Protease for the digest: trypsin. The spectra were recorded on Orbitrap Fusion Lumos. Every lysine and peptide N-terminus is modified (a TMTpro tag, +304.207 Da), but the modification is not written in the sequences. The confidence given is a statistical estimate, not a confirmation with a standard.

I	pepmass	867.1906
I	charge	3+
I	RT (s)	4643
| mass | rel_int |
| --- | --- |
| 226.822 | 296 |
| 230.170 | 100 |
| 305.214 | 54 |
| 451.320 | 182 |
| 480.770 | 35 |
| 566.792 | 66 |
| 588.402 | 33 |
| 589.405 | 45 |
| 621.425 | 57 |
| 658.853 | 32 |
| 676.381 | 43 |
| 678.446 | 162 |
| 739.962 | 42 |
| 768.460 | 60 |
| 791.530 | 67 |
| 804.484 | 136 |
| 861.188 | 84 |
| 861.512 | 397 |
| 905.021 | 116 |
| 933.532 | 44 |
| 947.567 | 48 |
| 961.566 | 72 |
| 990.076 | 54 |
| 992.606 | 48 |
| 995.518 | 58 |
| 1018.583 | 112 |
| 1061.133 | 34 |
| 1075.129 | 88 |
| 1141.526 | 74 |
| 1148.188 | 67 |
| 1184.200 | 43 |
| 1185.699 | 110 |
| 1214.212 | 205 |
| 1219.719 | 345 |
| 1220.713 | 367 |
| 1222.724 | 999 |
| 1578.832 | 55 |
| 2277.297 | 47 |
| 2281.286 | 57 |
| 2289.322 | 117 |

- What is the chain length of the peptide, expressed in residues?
  A total of 15 residues.

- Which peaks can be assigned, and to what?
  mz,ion
451.32,y1 +K
621.43,y3 +GI
678.45,y4 +G
791.53,y5 +L
992.61,y7 +NS
804.48,b4
933.53,b5 +E
739.96,b7^2+ +KL
861.51,b9^2+ +EN
905.02,b10^2+ +S
961.57,b11^2+ +L
990.08,b12^2+ +G
1018.58,b13^2+ +G
1075.13,b14^2+ +I
861.19,prec-H2O^3+
305.21,cleaved tag

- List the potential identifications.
  TRELEKLENSLGGIK
Confidence: high
Not ruled out: none close

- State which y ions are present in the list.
  y1, y3, y4, y5 and y7.

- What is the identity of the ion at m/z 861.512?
  m/z 861.512 = b9^2+; the first 9 residues (TRELEKLEN), charge 2+.